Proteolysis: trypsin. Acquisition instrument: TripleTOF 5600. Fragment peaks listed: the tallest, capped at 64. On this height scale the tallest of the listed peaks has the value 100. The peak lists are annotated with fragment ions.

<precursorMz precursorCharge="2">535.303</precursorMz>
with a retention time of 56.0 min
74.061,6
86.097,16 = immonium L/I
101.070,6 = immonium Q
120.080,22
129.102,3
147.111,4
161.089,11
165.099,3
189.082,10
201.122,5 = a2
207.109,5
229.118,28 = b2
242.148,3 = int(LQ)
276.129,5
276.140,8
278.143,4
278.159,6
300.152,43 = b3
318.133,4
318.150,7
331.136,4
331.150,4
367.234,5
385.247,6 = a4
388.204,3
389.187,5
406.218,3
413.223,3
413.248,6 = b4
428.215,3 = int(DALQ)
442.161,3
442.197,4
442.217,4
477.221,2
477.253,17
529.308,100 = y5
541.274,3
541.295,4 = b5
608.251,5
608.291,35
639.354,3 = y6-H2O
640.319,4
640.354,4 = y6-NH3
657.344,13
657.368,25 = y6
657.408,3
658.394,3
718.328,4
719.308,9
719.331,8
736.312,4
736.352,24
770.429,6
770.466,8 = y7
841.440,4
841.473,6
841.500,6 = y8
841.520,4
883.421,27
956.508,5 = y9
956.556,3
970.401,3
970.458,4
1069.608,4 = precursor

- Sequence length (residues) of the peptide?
  10 residues.

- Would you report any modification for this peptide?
  None.

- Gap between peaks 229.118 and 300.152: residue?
  That is a gap of 71.034, so it matches alanine (A) (residue mass 71.037).

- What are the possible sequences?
  LDALQPSGIR
Match confidence: 99%
Likely also present: TSFQMAQMK (2+), giving y1 147.11, y3 406.22, y4 477.25, y5 608.29, y6 736.35, y7 883.42, y8 970.46